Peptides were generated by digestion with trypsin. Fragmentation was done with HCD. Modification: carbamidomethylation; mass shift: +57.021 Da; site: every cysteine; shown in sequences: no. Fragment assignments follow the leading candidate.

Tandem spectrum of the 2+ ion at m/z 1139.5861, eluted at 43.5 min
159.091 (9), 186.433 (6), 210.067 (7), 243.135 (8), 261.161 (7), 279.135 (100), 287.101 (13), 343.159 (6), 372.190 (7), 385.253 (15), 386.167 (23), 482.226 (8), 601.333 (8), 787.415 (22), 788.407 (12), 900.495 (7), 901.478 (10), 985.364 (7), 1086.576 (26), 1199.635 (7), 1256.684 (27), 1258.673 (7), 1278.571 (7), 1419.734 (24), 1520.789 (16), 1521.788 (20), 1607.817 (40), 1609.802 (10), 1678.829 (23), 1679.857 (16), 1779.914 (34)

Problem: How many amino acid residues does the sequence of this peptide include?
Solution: 20 residues.

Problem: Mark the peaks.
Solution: y(13) at 1607.817 | y(15) at 1779.914 | y(10) at 1256.684 | y(8) at 1086.576 | y(11) at 1419.734 | b(4) at 386.167 | y(14) at 1678.829 | y(6) at 787.415 | y(12) isotope at 1521.788 | y(12) at 1520.789 | y(3) at 385.253 | internal GND at 287.101 | W immonium at 159.091 | b(5)-NH3 at 482.226 | y(5) at 601.333 | y(7) at 900.495 | y(9) at 1199.635 | internal NDI at 343.159

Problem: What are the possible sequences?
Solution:
1. VGNDITASTYGIWIWSEPIR	0.99

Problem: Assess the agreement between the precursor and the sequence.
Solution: The calculated m/z is 1139.5788, so the error is +6.4 ppm.

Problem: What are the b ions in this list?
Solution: b4.